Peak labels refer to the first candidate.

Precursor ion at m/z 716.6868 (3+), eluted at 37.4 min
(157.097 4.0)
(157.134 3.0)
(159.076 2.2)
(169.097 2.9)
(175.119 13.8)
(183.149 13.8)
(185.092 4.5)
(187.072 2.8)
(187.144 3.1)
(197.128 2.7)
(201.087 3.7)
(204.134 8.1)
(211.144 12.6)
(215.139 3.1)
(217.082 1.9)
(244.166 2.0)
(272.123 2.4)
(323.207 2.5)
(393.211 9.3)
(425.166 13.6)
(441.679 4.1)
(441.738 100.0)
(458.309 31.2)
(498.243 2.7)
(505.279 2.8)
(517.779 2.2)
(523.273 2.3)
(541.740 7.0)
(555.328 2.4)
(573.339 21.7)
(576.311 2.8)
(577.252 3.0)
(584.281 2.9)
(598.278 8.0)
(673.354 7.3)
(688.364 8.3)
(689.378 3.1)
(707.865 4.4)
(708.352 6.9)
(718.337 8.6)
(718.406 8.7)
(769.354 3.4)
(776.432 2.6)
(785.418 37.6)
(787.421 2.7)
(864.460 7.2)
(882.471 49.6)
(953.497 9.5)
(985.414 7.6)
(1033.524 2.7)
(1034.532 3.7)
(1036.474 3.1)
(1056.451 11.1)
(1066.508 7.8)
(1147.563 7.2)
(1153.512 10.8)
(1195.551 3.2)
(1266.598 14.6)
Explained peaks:
y1 175.119
y4 458.309
y5 573.339
y6 688.364
y7 785.418
y7++ 393.211
y8 882.471
y8++ 441.738
y9 953.497
b2 211.144
b9++ 498.243
b10 1066.508
b11 1195.551
b11++ 598.278
b12 1266.598
y5-H2O 555.328
y8-H2O 864.460
a2 183.149
internal EG-CO 159.076
internal AP 169.097
internal EG 187.072
internal AE 201.087
internal AEA 272.123
internal PPK 323.207
internal PPDD 425.166
Best candidate: LPPKEEGEDAEAPPDDGIIR
Confidence: confident
Other contenders: none close
Modified residues: none
Elemental formula: C92H146N24O35
Explained intensity: 71%
Bond coverage: 10 of 19
Protein match: GTPase Der (der, Q1D5X5)
Residues: 165-184
Protein's organism: Myxococcus xanthus

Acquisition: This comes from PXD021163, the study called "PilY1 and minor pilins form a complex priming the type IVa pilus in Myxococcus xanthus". In terms of species, the sample is from Myxococcus xanthus DK 1622. The sample: strain: DK1622 derivative. Digested with trypsin. The peptides were measured on Q Exactive.